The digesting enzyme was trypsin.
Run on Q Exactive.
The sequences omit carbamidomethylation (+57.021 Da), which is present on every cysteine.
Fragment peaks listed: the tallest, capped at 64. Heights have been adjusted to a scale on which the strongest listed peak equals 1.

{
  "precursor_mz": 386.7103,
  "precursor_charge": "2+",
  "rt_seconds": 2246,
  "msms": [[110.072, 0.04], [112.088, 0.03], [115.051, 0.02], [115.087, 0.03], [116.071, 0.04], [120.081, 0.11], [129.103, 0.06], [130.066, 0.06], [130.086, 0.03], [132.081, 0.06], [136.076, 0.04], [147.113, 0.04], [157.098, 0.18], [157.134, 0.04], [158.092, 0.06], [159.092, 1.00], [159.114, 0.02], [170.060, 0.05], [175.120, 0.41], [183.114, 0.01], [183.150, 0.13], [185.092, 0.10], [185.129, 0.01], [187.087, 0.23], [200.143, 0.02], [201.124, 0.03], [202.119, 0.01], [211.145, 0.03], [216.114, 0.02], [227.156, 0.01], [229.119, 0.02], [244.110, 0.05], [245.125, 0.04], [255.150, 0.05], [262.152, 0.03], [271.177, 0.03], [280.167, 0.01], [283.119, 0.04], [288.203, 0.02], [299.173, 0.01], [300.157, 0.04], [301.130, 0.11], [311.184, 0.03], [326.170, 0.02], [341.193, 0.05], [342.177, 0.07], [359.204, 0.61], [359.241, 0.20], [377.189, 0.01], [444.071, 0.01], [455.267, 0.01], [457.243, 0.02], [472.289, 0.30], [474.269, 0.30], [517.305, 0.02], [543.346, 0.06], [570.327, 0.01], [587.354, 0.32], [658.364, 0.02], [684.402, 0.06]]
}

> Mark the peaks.
ion	m/z
y1 +R	175.12
y2 +S	262.15
y3 +P	359.20
y4 +L	472.29
y5 +W	658.36
b2 +GG	115.05
b3 +W	301.13
y1-NH3	158.09
y2-NH3	245.13
y3-H2O	341.19
y3-NH3	342.18
y4-NH3	455.27
b3-H2O	283.12
int(LP-CO)	183.15
int(LP)	211.15
int(GW-CO)	216.11
int(GW)	244.11
R-NH3 immonium	112.09
W immonium	159.09

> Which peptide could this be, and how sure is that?
GGWLPSR (0.99)
Looks chimeric with: SPLDAIR (2+), giving b2 185.09, y2 288.20, y3 359.24, y4 474.27, y5 587.35, y6 684.40